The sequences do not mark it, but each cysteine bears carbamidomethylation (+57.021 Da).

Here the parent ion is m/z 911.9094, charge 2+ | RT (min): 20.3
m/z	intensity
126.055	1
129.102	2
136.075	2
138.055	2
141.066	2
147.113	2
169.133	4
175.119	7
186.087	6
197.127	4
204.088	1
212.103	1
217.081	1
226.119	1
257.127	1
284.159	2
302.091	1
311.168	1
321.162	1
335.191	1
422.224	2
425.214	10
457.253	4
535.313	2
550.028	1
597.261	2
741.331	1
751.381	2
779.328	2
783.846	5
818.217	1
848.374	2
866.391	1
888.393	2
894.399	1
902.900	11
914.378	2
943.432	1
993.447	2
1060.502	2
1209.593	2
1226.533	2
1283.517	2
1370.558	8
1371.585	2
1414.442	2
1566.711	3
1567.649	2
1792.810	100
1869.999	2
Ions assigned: 147.113 is y_1+, 335.191 is y_3+, 422.224 is y_4+, 535.313 is y_5+, 751.381 is y_7+, 1226.533 is y_11+, 1283.517 is y_12+, 1370.558 is y_13+, 1566.711 is y_15+, 783.846 is y_15++, 186.087 is b_3+, 257.127 is b_4+, 129.102 is y_1-H2O+, 902.900 is parent-H2O++, 284.159 is int. PVS
Rank 1: GGAAPVSGNMDDSEISSTK
Assignment confidence: 0.99
Modified residues: none | Bond coverage: 10 of 18 | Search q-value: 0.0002 | Protein: Titin (LOC724192, A0A7M7FXL2) | Position in protein: 884-902 | Organism: Apis mellifera | Order taken from the database: G1-A3, P5-V6, N9-D12, S13-E14, S17-T18

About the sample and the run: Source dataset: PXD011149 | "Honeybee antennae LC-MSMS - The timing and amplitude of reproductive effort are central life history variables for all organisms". Organism of origin: Apis mellifera. Digestion was done with trypsin. Data acquired on Q Exactive.